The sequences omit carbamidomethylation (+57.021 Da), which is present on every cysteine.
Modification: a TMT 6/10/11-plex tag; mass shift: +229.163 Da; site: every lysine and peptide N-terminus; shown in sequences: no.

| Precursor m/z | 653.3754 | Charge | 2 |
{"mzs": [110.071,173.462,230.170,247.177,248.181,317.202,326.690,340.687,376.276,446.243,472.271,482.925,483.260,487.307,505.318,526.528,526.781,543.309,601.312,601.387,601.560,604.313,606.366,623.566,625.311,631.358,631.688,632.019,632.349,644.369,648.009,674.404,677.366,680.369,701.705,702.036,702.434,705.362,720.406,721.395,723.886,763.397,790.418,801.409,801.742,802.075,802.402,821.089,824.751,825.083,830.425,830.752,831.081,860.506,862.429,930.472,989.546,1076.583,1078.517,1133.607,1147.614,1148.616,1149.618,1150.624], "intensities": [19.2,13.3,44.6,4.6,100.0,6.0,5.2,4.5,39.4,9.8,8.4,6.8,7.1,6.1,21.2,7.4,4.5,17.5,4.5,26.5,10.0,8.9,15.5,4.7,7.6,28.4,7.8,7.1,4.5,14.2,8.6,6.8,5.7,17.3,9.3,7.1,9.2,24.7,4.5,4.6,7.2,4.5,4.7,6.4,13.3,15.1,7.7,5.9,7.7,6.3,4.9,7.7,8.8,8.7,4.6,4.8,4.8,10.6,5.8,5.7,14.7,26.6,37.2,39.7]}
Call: SEGTTPQK
Confidence in the match: very high, 98%
Molecular formula: C50[13C]8H98N12[15N]2O19
Calculated monoisotopic mass: 1304.7342 Da
Matched intensity: 26%
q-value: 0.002
Protein match: Calcium-binding tyrosine phosphorylation-regulated protein (CABYR, O75952)
Position in protein: 71-78
Measured neutral mass: 1304.736 Da
Residues the ladder does not order: G3-T4, P6-Q7
Matched peaks: intact tag 230.170; b1 317.202; y1 376.276; b2 446.243; y2-NH3 487.307; y3 601.387; b4 604.313; parent-H2O^2+ 644.369; a5 677.366; y4 702.434; b5 705.362; y6 860.506; b7 930.472; y7 989.546

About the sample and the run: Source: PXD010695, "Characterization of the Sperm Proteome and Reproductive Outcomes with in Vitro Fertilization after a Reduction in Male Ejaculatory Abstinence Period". The sample originates from Homo sapiens. Experimental condition: material: sperm from semen; clinical group: normal. The protein sample was treated with trypsin for digestion. Instrument: Orbitrap Fusion; fragmentation: HCD.